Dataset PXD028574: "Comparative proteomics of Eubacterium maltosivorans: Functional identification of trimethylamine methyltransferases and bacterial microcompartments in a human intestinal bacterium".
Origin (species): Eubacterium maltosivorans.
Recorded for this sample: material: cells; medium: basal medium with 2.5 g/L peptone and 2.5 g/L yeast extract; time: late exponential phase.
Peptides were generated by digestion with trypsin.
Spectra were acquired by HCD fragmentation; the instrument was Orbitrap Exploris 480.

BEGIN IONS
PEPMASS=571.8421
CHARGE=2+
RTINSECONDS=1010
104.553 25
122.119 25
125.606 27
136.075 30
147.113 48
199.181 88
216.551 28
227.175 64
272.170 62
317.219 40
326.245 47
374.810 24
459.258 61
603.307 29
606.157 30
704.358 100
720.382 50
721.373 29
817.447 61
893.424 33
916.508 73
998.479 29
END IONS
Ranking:
#1 IIVITGSPGTGK [near certain]
Modified residues: none | Calculated monoisotopic mass: 1141.6707 Da | Backbone bonds with an ion: 6 of 11 | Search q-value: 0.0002 | Species: Eubacterium maltosivorans | Neutral mass: 1141.670 Da
Matched peaks: 147.11: y1 | 199.18: a2 | 227.18: b2 | 326.25: b3 | 459.26: y5 | 603.31: y7 | 704.36: y8 | 817.45: y9 | 916.51: y10